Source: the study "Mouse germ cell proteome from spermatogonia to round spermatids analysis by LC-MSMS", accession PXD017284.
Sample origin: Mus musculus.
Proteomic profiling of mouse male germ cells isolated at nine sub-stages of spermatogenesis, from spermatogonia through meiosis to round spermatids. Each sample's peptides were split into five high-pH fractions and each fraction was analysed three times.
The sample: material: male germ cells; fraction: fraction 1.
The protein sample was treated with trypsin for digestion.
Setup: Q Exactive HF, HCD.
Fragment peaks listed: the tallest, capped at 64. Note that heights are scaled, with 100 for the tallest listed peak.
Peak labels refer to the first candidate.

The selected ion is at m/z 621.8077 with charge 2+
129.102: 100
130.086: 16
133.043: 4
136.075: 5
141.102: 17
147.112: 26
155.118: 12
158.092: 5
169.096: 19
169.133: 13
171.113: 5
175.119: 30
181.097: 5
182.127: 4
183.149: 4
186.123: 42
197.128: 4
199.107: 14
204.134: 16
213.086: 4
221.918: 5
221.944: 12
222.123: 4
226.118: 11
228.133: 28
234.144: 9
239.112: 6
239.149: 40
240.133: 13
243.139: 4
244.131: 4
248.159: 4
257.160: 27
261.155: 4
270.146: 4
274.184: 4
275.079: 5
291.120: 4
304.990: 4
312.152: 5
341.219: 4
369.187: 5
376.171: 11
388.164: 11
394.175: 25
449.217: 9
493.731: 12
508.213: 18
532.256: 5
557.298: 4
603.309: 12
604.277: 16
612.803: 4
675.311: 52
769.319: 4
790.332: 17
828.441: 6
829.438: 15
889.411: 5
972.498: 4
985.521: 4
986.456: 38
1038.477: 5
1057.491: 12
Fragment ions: 129.102 [y1-H2O], 130.086 [y1-NH3], 133.043 [immonium C(cam)], 147.112 [y1], 169.096 [b2-NH3], 186.123 [b2], 239.149 [b3-H2O], 240.133 [b3-NH3], 257.160 [b3], 312.152 [int(PVD)], 449.217 [y4], 493.731 [y9 2+], 612.803 [p-H2O 2+], 675.311 [y6], 790.332 [y7], 889.411 [y8], 986.456 [y9], 1057.491 [y10]
Matches:
  GKAPVDPEC[Carbamidomethyl]AAK (prob. 99%)
PTMs: carbamidomethylation on C9 | Cleavages seen: 7 of 11 | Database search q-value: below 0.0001 | Protein match: Poly [ADP-ribose] polymerase 2 (Parp2, O88554) | Protein positions: 70-81 | Taxon: Mus musculus